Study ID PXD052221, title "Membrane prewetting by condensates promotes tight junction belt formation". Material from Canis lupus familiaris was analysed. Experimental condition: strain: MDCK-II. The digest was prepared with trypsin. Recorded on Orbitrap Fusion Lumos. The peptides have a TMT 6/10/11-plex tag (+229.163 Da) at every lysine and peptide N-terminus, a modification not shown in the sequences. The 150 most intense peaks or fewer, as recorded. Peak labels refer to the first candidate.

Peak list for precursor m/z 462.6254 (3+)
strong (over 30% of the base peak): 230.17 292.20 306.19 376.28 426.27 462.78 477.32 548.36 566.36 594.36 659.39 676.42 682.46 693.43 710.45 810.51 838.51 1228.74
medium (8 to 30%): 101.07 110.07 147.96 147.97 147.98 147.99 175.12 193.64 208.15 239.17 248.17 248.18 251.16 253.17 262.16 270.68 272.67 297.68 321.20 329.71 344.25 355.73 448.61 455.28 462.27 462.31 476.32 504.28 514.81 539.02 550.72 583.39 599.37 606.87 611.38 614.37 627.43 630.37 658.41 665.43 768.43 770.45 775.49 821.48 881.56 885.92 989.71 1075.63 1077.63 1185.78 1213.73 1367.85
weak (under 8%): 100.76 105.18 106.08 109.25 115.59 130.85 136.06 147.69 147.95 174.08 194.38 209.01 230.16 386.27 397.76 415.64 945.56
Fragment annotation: [(376.28, "y1 +K"), (477.32, "y2 +T"), (239.17, "y2²⁺"), (548.36, "y3 +A"), (676.42, "y4 +Q"), (775.49, "y5 +V"), (386.27, "b1 +R"), (193.64, "b1²⁺"), (270.68, "b3²⁺ +GP"), (611.38, "b4 +A"), (306.19, "b4²⁺"), (710.45, "b5 +V"), (355.73, "b5²⁺"), (838.51, "b6 +Q"), (455.28, "b7²⁺ +A"), (230.16, "y2-H2O²⁺"), (658.41, "y4-H2O"), (659.39, "y4-NH3"), (329.71, "y4-H2O²⁺"), (426.27, "b2-NH3"), (262.16, "b3-NH3²⁺"), (594.36, "b4-NH3"), (297.68, "b4-NH3²⁺"), (693.43, "b5-NH3"), (821.48, "b6-NH3"), (583.39, "a4"), (682.46, "a5"), (810.51, "a6"), (101.07, "Imm-Q"), (230.17, "whole tag")]
Proposed peptides:
- RGPAVQATK - 99%
Mods: only the fixed ones
Precursor error: -0.9 ppm
Explained intensity: 60%
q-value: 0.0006
Neutral mass: 1384.854 Da
Stretches of unproven order: G2-P3